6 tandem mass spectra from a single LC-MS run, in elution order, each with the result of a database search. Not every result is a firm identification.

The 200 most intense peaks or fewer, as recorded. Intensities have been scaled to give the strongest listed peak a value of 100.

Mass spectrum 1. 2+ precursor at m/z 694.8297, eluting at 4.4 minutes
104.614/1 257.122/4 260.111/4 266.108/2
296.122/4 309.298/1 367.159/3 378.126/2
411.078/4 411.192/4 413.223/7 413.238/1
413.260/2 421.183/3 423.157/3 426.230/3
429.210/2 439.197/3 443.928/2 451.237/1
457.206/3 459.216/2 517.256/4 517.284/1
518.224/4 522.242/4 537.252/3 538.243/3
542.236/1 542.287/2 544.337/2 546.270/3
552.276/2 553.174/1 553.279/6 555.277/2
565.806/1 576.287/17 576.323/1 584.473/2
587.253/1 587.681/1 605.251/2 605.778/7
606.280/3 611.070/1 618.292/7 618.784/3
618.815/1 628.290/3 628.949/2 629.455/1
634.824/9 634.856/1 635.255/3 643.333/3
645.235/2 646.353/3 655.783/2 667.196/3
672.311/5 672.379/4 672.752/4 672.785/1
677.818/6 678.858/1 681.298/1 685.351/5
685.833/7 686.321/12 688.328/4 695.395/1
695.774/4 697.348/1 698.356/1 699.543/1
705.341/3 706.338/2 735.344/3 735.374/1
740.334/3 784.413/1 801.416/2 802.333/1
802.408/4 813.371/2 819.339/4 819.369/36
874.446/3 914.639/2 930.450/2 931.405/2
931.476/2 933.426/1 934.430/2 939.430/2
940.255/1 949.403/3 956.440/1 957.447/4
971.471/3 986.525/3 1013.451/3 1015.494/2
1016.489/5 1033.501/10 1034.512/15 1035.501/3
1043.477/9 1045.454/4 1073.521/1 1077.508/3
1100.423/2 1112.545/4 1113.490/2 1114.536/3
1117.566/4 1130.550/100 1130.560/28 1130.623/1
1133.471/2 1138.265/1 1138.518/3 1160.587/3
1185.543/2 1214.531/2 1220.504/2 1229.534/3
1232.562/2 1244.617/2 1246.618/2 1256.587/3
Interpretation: (+57.02)-SNPTLNEYHTR, high, 85%; else another sequence or form, very low, 15%
Elemental formula: C58H89N19O21
Protein match: Apolipoprotein A-I (Apoa1, Q00623)
Measured neutral mass: 1387.645 Da
What each peak is:
ion	m/z
y3	413.22
int. NPTL	426.23
a4	429.21
b4-H2O	439.20
b4	457.21
y8^2+	517.26
b5-H2O	552.28
int. PTLNE	555.28
y4	576.29
prec-H2O^2+	685.83
prec-NH3^2+	686.32
y5	705.34
y5 isotope	706.34
y6-NH3	802.33
b7	813.37
y6	819.37
y8-H2O	1015.49
y8-NH3	1016.49
y8	1033.50
y9-H2O	1112.55
b9	1113.49
y9	1130.56
b10	1214.53
y10	1244.62

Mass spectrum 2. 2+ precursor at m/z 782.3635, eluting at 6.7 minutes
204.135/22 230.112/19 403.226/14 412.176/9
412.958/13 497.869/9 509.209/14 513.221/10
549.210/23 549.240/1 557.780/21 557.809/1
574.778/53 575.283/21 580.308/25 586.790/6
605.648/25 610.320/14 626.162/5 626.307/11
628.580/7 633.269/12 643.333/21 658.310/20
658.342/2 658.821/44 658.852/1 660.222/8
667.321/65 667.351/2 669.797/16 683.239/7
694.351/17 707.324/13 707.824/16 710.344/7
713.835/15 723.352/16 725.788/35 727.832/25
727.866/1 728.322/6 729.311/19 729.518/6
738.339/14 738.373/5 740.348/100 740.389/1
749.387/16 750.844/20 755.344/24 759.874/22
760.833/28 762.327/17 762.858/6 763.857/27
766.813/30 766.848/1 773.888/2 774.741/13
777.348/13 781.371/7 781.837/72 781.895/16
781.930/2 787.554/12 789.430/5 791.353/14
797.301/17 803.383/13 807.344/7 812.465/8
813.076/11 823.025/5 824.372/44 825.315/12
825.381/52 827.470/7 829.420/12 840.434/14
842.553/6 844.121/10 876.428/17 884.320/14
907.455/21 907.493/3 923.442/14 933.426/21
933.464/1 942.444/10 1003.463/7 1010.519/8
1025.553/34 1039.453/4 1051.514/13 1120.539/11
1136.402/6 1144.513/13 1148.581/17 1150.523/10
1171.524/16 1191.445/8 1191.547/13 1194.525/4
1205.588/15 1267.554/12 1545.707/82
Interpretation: not identified
Measured neutral mass: 1562.712 Da

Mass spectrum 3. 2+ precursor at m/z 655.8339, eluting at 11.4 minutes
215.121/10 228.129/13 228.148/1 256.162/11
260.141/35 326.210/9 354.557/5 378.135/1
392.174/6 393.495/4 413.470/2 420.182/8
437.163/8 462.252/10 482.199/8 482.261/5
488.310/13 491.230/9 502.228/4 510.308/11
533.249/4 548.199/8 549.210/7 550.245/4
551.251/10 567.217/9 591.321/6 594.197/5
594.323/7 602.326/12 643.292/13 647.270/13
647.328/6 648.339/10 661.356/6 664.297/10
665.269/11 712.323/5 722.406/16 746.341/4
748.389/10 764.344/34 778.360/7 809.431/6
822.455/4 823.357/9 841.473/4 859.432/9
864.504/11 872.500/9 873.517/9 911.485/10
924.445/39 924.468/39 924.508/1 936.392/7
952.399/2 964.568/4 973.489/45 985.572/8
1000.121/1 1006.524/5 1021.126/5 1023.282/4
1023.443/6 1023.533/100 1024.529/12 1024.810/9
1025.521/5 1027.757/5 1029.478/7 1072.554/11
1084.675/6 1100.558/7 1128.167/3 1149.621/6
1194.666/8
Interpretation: (+57.02)-MVVDSAYEVIK, moderate, 65%; else M(+57.02)VVDSAYEVIK, very low, 5%; else another sequence or form, very low, 30%
Measured neutral mass: 1309.653 Da
What each peak is (best match):
ion	m/z
a2	260.14
int. DSAY	437.16
y4	488.31
b4	502.23
prec-NH3^2+	647.33
y6	722.41
y7	809.43
b7	823.36
y8	924.47
b8	952.40
y9-NH3	1006.52
y9	1023.53
y9 isotope	1024.53

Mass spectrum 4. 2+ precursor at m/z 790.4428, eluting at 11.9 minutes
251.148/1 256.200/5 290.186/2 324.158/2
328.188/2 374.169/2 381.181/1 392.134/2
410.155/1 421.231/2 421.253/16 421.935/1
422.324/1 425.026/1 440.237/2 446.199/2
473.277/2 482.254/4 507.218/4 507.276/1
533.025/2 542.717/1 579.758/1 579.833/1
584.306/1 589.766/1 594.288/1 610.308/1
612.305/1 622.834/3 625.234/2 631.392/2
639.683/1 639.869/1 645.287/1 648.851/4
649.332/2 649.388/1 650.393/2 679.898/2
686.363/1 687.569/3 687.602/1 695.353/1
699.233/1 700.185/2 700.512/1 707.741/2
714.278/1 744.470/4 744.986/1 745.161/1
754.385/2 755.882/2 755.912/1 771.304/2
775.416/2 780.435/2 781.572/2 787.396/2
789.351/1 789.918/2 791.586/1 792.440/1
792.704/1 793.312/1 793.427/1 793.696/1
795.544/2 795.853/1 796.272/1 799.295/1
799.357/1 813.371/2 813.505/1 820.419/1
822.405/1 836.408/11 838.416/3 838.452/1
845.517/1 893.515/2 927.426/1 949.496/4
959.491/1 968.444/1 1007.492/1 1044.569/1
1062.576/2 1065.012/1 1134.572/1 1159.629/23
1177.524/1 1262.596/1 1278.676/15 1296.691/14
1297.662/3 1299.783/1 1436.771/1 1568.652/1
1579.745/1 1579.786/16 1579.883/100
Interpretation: (+57.02)-LLHPIIPEQSTFK, moderate, 65%; else another sequence or form, very low, 35%
Measured neutral mass: 1578.871 Da
What each peak is:
ion	m/z
a2	256.20
b3	421.25
y4	482.25
y5	610.31
b5	631.39
y11^2+	648.85
b6	744.47
y7	836.41
y8	949.50
y9-H2O	1044.57
y9	1062.58
y10	1159.63
y11-H2O	1278.68
y11	1296.69
prec	1579.88

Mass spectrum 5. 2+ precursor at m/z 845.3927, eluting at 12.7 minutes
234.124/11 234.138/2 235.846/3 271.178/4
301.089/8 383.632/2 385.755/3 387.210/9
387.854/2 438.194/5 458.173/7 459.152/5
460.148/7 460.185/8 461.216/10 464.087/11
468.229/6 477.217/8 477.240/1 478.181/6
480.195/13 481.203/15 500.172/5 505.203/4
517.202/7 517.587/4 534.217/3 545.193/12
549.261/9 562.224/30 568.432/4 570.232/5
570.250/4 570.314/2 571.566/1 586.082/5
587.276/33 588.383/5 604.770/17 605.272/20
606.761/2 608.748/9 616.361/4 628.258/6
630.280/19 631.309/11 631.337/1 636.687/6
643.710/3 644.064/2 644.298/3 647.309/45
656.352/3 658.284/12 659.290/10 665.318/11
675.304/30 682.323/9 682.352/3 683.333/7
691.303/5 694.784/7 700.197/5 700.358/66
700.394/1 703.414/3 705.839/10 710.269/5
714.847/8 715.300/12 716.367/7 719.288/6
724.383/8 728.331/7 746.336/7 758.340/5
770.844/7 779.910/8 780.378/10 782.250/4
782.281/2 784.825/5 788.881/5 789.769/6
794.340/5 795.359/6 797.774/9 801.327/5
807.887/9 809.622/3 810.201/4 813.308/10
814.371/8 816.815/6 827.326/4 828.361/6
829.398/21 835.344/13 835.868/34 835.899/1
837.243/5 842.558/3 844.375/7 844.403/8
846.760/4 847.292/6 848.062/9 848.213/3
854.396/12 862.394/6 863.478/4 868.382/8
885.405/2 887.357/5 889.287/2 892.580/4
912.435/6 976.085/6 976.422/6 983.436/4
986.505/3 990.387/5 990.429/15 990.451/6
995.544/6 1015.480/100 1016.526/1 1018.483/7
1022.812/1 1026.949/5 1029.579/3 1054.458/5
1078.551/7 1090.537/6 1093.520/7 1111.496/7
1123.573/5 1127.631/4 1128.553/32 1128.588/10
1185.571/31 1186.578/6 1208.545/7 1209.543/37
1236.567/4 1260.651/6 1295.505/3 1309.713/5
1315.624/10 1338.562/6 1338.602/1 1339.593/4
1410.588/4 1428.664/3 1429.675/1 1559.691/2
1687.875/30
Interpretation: (+57.02)-GFNEGLWEIDNNPK, low, 55%; else GFNE(+57.02)GLWEIDNNPK, very low, 10%; else another sequence or form, very low, 35%
Measured neutral mass: 1688.771 Da
What each peak is (best match):
ion	m/z
a2	234.12
b4	505.20
b5-NH3	545.19
b5	562.22
y5-NH3	570.25
y5	587.28
a6	647.31
b6-NH3	658.28
b6-NH3 isotope	659.29
b6	675.30
y6-H2O	682.35
y6	700.36
y12-H2O^2+	705.84
y12^2+	714.85
y7	829.40
b8	990.43
y8	1015.48
y9	1128.55
y10	1185.57
y10 isotope	1186.58
y12	1428.66
y12 isotope	1429.68

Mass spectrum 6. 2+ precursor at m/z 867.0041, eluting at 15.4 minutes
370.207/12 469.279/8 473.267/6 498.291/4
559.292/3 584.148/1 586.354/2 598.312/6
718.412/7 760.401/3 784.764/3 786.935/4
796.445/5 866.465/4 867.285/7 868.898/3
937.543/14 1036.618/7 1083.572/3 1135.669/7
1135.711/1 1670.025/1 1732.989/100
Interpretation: (+57.02)-LQAVEVVITHLAPGTK, low, 40%; else another sequence or form, low, 60%
Measured neutral mass: 1731.994 Da
What each peak is:
ion	m/z
b3	370.21
b4	469.28
y5	473.27
y6	586.35
b5	598.31
b7	796.45
y9	937.54
y10	1036.62
y11	1135.67
prec	1732.99

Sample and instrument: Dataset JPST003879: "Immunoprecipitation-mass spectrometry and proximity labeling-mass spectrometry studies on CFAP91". The sample was sourced from Mus musculus. Recorded for this sample: method: nanoLC-MS/MS, timsTOF Pro. Proteins were cut into peptides with trypsin.